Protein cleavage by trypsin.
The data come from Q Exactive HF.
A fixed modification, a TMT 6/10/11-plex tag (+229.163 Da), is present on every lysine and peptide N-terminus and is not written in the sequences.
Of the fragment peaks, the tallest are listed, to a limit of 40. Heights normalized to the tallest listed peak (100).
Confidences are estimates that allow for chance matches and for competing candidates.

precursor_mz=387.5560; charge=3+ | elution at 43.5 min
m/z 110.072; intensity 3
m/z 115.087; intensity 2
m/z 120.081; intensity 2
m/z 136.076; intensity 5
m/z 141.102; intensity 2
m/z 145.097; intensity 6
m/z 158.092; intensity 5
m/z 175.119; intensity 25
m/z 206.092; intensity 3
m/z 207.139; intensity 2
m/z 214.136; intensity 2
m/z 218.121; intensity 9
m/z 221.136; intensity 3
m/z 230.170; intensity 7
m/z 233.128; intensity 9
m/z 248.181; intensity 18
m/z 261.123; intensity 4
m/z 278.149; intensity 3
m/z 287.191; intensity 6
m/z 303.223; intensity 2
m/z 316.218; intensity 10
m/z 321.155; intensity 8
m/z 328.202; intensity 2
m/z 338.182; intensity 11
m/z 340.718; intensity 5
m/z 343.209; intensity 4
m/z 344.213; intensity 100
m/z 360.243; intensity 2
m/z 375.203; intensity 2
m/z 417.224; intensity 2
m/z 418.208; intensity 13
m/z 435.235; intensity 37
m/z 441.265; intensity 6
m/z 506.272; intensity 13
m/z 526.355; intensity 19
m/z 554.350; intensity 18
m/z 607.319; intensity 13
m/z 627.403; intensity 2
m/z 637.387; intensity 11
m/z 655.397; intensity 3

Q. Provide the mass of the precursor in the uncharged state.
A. 1159.646 Da [(m/z − 1.00728) × 3].

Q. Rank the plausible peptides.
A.
* GGPLTAPYR (prob. 99%)

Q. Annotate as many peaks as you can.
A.
ion	m/z
imm(Y)	136.076
y1-17	158.092
y1	175.119
y3^2	218.121
whole tag	230.170
int. PY-28	233.128
int. PY	261.123
b1	287.191
a2	316.218
y2-17	321.155
y2	338.182
b2	344.213
y3-18	417.224
y3-17	418.208
y3	435.235
b3	441.265
y4	506.272
a4	526.355
b4	554.350
y5	607.319
a5	627.403
b5-18	637.387
b5	655.397

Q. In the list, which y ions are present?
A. y1, y2, y3, y4 and y5.

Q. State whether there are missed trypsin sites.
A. There are none.

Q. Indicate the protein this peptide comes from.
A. Carbonic anhydrase 3 (CA3, P07450), residues 81 to 89; number of other genes with the same peptide: 1.

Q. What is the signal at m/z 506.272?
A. At m/z 506.272: y4, corresponding to the last 4 residues (APYR), charge 1+.